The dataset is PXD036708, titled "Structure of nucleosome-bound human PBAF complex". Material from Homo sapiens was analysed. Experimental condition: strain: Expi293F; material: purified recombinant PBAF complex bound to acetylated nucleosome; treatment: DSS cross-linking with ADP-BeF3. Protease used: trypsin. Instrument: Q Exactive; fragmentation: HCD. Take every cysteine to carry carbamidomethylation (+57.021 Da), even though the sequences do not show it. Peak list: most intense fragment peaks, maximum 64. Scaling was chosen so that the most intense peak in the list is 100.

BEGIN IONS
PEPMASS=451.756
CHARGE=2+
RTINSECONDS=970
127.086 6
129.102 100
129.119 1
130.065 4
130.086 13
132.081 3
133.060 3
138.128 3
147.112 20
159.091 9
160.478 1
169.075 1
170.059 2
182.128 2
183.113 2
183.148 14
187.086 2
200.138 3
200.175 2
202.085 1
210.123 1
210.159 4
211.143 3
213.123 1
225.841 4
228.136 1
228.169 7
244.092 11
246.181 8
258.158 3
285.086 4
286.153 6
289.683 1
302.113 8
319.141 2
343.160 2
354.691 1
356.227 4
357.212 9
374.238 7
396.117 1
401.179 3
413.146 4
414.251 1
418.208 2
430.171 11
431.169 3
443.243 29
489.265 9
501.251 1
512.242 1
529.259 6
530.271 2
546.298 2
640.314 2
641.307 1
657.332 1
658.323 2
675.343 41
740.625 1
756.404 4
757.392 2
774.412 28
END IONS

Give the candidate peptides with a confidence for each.
KVWDQVK (firm)

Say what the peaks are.
129.102 y1-18, 130.086 y1-17, 147.112 y1, 159.091 imm. W, 200.175 a2, 210.159 b2-18, 211.143 b2-17, 228.169 b2, 244.092 internal DQ, 246.181 y2, 258.158 internal VW-28, 286.153 internal VW, 302.113 internal WD, 343.160 internal DQV, 356.227 y3-18, 357.212 y3-17, 374.238 y3, 401.179 internal VWD, 414.251 b3, 430.171 internal WDQ, 443.243 parent-17^2+, 489.265 y4, 657.332 b5, 658.323 y5-17, 675.343 y5, 756.404 b6, 757.392 y6-17, 774.412 y6

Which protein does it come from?
SWI/SNF-related matrix-associated actin-dependent regulator of chromatin subfamily E member 1 (SMARCE1, Q969G3), residues 79 to 85.

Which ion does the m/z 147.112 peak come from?
m/z 147.112 = y1; the last residue (K), charge 1+.